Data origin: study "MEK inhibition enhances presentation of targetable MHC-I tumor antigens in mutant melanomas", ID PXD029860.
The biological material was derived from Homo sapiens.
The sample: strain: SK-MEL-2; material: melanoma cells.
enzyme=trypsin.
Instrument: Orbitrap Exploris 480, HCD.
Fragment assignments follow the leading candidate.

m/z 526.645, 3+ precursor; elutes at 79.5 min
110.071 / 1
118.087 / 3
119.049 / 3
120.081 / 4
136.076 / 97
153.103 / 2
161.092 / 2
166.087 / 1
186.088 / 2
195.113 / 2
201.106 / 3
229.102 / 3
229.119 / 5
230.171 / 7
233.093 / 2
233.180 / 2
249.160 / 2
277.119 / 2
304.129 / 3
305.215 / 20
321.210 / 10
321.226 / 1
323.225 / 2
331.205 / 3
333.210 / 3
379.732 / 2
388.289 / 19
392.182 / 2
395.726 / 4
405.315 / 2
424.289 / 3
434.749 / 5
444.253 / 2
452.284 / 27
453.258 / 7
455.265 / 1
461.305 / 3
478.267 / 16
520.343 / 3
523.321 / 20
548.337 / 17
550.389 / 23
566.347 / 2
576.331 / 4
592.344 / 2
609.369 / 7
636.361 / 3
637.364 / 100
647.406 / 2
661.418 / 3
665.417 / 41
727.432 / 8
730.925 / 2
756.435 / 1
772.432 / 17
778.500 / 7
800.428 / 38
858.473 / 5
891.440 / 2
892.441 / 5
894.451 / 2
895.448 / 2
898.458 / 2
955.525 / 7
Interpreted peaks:
ion	m/z
y1 +V	118.087
y2 +K(tmtpro)	550.389
y3 +D	665.417
y3++	333.210
y4 +I	778.500
b1 +(tmtpro)-F	452.284
b2 +A	523.321
b3 +N	637.364
b4 +Y	800.428
b7++ +IDK(tmtpro)	730.925
y3-H2O	647.406
a1	424.289
a3	609.369
a4	772.432
int AN	186.088
int ID	229.119
int YID	392.182
int DK(tmtpro)-CO	520.343
int DK(tmtpro)	548.337
int IDK(tmtpro)	661.418
Imm-F	120.081
Imm-Y	136.076
whole tag	305.215
Best match: (tmtpro)-FANYIDK(tmtpro)V
Confidence in the match: 99%
Modified residues: a TMTpro tag on the N-terminus and a TMTpro tag on K7
Molecular formula: C62[13C]14H118N12[15N]4O19
Share of listed intensity explained: 74%
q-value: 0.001
From protein: Vimentin (VIM, P08670)
Observed mass: 1576.913 Da
Stretches of unproven order: none